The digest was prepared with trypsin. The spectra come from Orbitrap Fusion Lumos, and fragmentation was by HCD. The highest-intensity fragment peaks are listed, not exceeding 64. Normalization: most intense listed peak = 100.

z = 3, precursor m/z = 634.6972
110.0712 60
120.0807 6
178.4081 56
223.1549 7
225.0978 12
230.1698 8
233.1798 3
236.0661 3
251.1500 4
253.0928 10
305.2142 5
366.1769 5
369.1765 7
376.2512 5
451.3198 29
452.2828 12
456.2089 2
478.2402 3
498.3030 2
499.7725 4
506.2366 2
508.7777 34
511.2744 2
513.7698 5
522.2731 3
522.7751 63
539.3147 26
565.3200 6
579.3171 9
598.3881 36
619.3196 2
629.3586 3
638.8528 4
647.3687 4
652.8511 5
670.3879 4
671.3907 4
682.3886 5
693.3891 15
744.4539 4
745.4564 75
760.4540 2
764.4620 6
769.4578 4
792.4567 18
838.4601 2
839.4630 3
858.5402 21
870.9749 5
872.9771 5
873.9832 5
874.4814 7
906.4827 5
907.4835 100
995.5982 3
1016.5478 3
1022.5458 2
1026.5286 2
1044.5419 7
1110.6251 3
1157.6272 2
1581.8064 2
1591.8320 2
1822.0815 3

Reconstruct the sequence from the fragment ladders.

Taking the precursor at m/z 634.6972 with its charge of 3+, we get a neutral mass of 1901.070 Da.

Reading from the C-terminal end, the y series starts at water plus a proton (19.018):
y1 451.3198: +432.3020 = K(+304.21)
y2 598.3881: +147.0683 = F
y3 745.4564: +147.0683 = F
y4 858.5402: +113.0838 = L/I
y5 995.5982: +137.0580 = H
y6 1110.6251: +115.0269 = D
Remainder from the last y ion to MH+: 791.45 = a stretch of undetermined residues

b fragments, read from the N-terminus, starting with one proton (1.007):
b1 452.2828: +451.2755 = F with the terminal +304.21
b2 539.3147: +87.0319 = S
b4 693.3891: +154.0744 = a gap (could be G + P, in either order)
b5 792.4567: +99.0676 = V
b6 907.4835: +115.0268 = D
b7 1044.5419: +137.0584 = H
b8 1157.6272: +113.0853 = L/I
The last b ion falls 726.44 short of MH+ minus water, which corresponds to a stretch of undetermined residues

From these steps alone: (+304.21)-FS[gap 154.0744]VDHLFFK(+304.21). Read L as L or I.

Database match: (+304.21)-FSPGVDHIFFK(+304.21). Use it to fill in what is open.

The gap of 154.0744 is PG, calculated 154.074.
Whole peptide: calculated 1901.070 Da, measured 1901.070.

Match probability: 0.99
Peaks accounted for: 110.0712 is Imm-H | 120.0807 is Imm-F | 223.1549 is int HI-CO | 225.0978 is int DH-CO | 251.1500 is int HI | 253.0928 is int DH | 305.2142 is cleaved tag | 366.1769 is int DHI | 369.1765 is int PGVD | 451.3198 is y(1) | 452.2828 is b(1) | 498.3030 is y(5)²⁺ | 506.2366 is int PGVDH | 513.7698 is b(7)-H2O²⁺ | 522.7751 is b(7)²⁺ | 539.3147 is b(2) | 579.3171 is b(8)²⁺ | 598.3881 is y(2) | 619.3196 is int PGVDHI | 652.8511 is b(9)²⁺ | 682.3886 is y(9)²⁺ | 693.3891 is b(4) | 745.4564 is y(3) | 764.4620 is a(5) | 792.4567 is b(5) | 858.5402 is y(4) | 907.4835 is b(6) | 995.5982 is y(5) | 1016.5478 is a(7) | 1026.5286 is b(7)-H2O | 1044.5419 is b(7) | 1110.6251 is y(6) | 1157.6272 is b(8)